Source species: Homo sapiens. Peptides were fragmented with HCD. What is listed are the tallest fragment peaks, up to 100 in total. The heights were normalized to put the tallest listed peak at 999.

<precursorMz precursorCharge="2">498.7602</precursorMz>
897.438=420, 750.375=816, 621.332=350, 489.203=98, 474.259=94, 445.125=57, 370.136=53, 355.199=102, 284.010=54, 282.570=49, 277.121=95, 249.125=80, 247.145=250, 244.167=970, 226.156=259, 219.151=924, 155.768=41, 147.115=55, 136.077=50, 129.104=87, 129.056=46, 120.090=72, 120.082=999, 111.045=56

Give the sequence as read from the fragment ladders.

For precursor m/z 498.7602 and charge 2+: neutral mass 995.506 Da.

y-ion ladder, read starting at the C-terminus, from H2O plus a proton (19.018):
y1 147.115: +128.097 = K
y2 244.167: +97.052 = P
y4 474.259: +230.092 = a gap that fits E + T, or M + V (order open)
y5 621.332: +147.073 = F
y6 750.375: +129.043 = E
y7 897.438: +147.063 = F
Last y ion to whole peptide (MH+): 99.08 = V

Reading, N- to C-terminus: VFEF[230.092]PK (unresolved stretches are given as masses).

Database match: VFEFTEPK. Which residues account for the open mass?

230.092 = TE (calculated 230.090)
Peptide mass: 995.496 Da (calculated).

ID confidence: very strong
Interpreted peaks: immonium F 120.082; y1-H2O+ 129.104; y1+ 147.115; a2+ 219.151; y2-H2O+ 226.156; y2+ 244.167; b2+ 247.145; FT internal 249.125; FE internal 277.121; y3-H2O+ 355.199; y4+ 474.259; y5+ 621.332; y6+ 750.375; y7+ 897.438